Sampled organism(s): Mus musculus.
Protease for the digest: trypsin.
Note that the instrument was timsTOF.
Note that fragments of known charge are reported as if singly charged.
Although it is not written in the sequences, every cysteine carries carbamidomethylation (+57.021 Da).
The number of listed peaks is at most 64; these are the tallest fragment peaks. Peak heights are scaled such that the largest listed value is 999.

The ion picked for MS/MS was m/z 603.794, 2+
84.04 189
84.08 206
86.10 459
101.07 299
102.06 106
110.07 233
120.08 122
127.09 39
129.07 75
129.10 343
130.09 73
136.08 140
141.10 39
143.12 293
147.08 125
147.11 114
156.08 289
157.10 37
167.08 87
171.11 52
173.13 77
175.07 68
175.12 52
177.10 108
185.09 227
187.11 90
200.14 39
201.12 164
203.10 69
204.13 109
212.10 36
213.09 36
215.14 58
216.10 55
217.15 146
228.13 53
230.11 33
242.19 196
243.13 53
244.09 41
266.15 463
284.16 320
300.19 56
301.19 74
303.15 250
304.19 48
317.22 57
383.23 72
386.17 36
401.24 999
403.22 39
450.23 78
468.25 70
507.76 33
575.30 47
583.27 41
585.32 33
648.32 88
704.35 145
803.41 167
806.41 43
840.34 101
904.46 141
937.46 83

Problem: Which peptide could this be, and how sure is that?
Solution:
#1 SSQTVEEELGK: 99%

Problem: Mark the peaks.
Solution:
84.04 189 imm(E-H2O)
84.08 206 imm(K-NH3)
86.10 459 imm(L/I)
101.07 299 imm(Q)
102.06 106 imm(E)
110.07 233 n/a
120.08 122 n/a
127.09 39 n/a
129.07 75 n/a
129.10 343 y1-H2O
130.09 73 y1-NH3
136.08 140 n/a
141.10 39 n/a
143.12 293 n/a
147.08 125 a2
147.11 114 y1
156.08 289 n/a
157.10 37 n/a
167.08 87 n/a
171.11 52 n/a
173.13 77 n/a
175.07 68 b2
175.12 52 n/a
177.10 108 n/a
185.09 227 n/a
187.11 90 y2-NH3
200.14 39 n/a
201.12 164 n/a
203.10 69 n/a
204.13 109 y2
212.10 36 n/a
213.09 36 n/a
215.14 58 n/a
216.10 55 n/a
217.15 146 n/a
228.13 53 n/a
230.11 33 n/a
242.19 196 n/a
243.13 53 n/a
244.09 41 n/a
266.15 463 n/a
284.16 320 n/a
300.19 56 y3-NH3
301.19 74 n/a
303.15 250 n/a
304.19 48 n/a
317.22 57 y3
383.23 72 n/a
386.17 36 b4-H2O
401.24 999 n/a
403.22 39 n/a
450.23 78 n/a
468.25 70 n/a
507.76 33 y9-H2O²⁺
575.30 47 y5
583.27 41 n/a
585.32 33 n/a
648.32 88 n/a
704.35 145 y6
803.41 167 y7
806.41 43 n/a
840.34 101 n/a
904.46 141 y8
937.46 83 n/a